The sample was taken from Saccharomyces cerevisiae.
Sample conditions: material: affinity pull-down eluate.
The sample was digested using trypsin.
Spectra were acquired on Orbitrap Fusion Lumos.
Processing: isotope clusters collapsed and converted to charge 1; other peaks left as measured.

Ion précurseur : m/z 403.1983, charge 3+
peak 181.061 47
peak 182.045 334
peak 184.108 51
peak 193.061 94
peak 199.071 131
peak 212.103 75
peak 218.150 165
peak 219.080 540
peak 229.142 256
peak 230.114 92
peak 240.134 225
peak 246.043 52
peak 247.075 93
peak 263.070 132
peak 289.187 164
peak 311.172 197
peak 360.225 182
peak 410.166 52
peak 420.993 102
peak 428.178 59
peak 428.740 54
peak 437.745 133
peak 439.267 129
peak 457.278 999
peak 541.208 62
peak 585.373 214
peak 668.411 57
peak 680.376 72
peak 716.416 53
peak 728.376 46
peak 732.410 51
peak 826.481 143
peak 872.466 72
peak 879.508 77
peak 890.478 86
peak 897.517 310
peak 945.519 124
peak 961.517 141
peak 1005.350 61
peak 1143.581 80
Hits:
* DM(+15.99)AGTMKPAAAK [favoured, 80%]
* DMAGTM(+15.99)KPAAAK [outside chance, 15%]
Ion assignments under the best match:
peak 181.061 47 none
peak 182.045 334 none
peak 184.108 51 none
peak 193.061 94 none
peak 199.071 131 b2-CH4SO
peak 212.103 75 int. AGT-H2O
peak 218.150 165 y2
peak 219.080 540 int. M(+15.99)A
peak 229.142 256 y5++
peak 230.114 92 int. AGT
peak 240.134 225 int. PAA
peak 246.043 52 none
peak 247.075 93 none
peak 263.070 132 b2
peak 289.187 164 y3
peak 311.172 197 int. PAAA
peak 360.225 182 y4
peak 410.166 52 none
peak 420.993 102 none
peak 428.178 59 b5-CH4SO
peak 428.740 54 y9-H2O++
peak 437.745 133 y9++
peak 439.267 129 none
peak 457.278 999 y5
peak 541.208 62 none
peak 585.373 214 y6
peak 668.411 57 none
peak 680.376 72 none
peak 716.416 53 y7
peak 728.376 46 none
peak 732.410 51 none
peak 826.481 143 none
peak 872.466 72 none
peak 879.508 77 none
peak 890.478 86 none
peak 897.517 310 none
peak 945.519 124 y10
peak 961.517 141 none
peak 1005.350 61 none
peak 1143.581 80 none